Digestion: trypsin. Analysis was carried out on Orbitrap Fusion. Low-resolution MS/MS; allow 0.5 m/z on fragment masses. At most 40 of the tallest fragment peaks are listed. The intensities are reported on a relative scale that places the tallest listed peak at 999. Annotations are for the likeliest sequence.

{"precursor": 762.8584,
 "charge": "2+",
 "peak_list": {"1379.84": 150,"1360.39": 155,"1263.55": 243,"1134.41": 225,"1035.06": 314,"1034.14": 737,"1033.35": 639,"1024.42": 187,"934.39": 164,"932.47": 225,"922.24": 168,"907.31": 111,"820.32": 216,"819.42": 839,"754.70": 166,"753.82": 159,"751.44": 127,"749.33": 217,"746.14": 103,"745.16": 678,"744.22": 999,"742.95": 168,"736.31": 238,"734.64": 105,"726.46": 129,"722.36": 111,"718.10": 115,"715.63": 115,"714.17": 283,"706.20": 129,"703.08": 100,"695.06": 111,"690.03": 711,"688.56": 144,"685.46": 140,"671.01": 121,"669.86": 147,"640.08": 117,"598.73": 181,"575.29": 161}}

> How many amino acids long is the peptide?
Peptide length = 13 residues.

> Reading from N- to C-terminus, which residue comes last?
Lysine, symbol K.

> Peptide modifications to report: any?
Yes. Modification entry: oxidation on M2.

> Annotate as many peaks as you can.
- 819.42: y7
- 932.47: y8 +L
- 1033.35: y9 +T
- 1134.41: y10 +T
- 1263.55: y11 +E
- 706.20: b6
- 922.24: b8 +SE
- 575.29: b5-H2O
- 1360.39: b12-H2O
- 753.82: precursor-H2O++
- 820.32: y7 M+1

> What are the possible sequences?
NM[Oxidation]ETTLSEEDVIK
Confidence: 0.99